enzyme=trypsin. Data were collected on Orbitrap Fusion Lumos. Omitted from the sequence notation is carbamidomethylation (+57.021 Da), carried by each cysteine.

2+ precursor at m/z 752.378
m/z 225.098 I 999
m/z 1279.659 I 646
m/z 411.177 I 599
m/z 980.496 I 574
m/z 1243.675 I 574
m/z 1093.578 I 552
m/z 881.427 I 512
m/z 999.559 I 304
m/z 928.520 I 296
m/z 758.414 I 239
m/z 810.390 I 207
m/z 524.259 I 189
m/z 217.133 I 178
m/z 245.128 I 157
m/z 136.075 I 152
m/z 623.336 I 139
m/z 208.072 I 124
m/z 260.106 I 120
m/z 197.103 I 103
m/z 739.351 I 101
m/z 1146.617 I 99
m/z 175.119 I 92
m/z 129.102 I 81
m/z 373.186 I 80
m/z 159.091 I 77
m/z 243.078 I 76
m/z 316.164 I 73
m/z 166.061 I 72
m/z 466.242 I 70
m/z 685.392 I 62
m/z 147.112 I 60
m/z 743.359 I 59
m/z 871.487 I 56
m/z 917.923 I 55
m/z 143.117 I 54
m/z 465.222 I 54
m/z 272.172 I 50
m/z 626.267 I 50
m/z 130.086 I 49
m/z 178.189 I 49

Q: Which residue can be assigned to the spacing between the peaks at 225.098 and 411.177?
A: A residue mass of 186.079, that of tryptophan (W), matches the observed gap of 186.079.

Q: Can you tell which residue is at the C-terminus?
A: Arginine [R].

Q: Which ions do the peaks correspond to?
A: {"175.119": "y1 +R", "466.242": "y4 +SFG", "626.267": "y5 +C", "739.351": "y6 +L", "810.390": "y7 +A", "881.427": "y8 +A", "980.496": "y9 +V", "1093.578": "y10 +L", "1279.659": "y11 +W", "225.098": "b2 +SH", "411.177": "b3 +W", "524.259": "b4 +L", "197.103": "a2", "159.091": "Imm-W"}

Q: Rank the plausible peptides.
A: SHWLVAALCSFGR (confident)
Another precursor seems to contribute: VCPFAGILENGAVR (2+, m/z 751.89): b2 260.106, y7 758.414, y9 928.520, y10 999.559, y11 1146.617, y12 1243.675